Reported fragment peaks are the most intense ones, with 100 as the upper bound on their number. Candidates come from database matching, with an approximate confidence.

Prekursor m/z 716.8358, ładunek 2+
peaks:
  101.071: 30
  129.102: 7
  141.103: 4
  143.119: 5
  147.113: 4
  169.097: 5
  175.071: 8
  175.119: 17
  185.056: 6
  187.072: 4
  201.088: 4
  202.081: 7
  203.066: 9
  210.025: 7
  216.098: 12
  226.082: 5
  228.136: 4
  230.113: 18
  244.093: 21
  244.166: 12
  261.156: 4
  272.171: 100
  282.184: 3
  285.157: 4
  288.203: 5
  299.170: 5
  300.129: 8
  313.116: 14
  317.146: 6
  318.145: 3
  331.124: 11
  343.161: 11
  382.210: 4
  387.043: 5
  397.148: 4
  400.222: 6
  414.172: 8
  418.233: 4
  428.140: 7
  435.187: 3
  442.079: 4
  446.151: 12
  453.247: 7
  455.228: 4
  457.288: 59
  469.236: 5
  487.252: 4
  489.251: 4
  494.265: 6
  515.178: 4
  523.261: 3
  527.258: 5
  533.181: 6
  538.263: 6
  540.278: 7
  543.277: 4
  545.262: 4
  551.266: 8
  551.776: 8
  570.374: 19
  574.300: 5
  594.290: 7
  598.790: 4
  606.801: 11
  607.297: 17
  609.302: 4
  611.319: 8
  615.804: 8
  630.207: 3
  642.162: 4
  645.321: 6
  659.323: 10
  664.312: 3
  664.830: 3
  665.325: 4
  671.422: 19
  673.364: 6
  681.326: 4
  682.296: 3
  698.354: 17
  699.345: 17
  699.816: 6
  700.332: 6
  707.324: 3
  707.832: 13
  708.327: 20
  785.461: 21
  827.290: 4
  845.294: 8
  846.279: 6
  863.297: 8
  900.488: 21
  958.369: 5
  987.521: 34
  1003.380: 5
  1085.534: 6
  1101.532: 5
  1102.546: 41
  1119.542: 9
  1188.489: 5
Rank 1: DSQDSDNTIK[Carbamidomethyl]PR - 0.90
Theoretical neutral mass: 1431.6590 Da | Intensity explained: 61% | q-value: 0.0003
Labelled peaks:
272.171 y2
457.288 y3
1102.546 y9
987.521 y8
101.071 imm(Q)
785.461 y6
900.488 y7
244.093 internal-QD
708.327 parent-NH3++
570.374 y4
671.422 y5
607.297 y10-NH3++
175.119 y1
313.116 b3-H2O
707.832 parent-H2O++
446.151 b4
216.098 internal-SQ
606.801 y10-H2O++
331.124 b3
659.323 y11++
203.066 b2
863.297 b8
845.294 b8-H2O
615.804 y10++
551.776 y9++
175.071 a2
428.140 b4-H2O
533.181 b5
494.265 y8++
846.279 b8-NH3
185.056 b2-H2O
958.369 b9-H2O
515.178 b5-H2O

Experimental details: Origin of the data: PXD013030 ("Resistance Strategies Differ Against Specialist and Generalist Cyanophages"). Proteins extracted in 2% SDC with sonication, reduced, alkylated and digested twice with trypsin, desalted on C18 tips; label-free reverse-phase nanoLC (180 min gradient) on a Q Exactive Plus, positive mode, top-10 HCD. Sample conditions: organism: Synechococcus; treatment: cyanophage infection. Proteins were proteolysed with trypsin. These are HCD spectra.